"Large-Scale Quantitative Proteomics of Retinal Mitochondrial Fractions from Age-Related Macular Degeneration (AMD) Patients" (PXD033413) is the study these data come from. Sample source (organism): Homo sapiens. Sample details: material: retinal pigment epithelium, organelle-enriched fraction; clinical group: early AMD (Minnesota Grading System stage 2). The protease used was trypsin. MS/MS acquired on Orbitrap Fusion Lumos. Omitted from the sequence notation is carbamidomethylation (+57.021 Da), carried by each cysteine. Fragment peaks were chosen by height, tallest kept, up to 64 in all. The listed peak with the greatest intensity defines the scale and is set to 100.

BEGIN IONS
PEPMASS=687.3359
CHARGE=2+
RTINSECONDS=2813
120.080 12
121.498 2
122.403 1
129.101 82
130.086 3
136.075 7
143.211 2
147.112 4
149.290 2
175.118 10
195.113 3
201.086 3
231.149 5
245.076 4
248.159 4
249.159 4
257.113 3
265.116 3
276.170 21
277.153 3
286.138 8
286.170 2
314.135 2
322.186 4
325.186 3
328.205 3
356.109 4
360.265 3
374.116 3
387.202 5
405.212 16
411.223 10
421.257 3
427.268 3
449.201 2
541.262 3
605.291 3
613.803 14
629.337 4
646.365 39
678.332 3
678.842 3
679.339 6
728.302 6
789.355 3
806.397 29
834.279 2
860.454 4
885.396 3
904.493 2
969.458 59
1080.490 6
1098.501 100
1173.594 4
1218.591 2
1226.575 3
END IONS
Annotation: {"120.080": "Imm-F", "136.075": "Imm-Y", "175.118": "y1", "276.170": "b2", "322.186": "y2", "325.186": "int. PQV", "387.202": "b3-18", "405.212": "b3", "421.257": "y3", "605.291": "y9-17^2", "613.803": "y9^2", "629.337": "y5-17", "646.365": "y5", "678.332": "parent-18^2", "728.302": "b5", "806.397": "y6", "969.458": "y7", "1080.490": "y8-18", "1098.501": "y8"}
Plausible peptides:
* FKEYCPQVFR (confidence 0.99)
Chemical formula: C64H92N16O16S | Matched intensity: 64% | Backbone bonds with an ion: 8 of 9 | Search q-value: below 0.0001 | Protein: Phosphatidylinositol 5-phosphate 4-kinase type-2 gamma (PIP4K2C, Q8TBX8) | Location: 100-109 | Protein's organism: Homo sapiens | Measured neutral mass: 1372.657 Da | Order not shown by the fragments: P6-Q7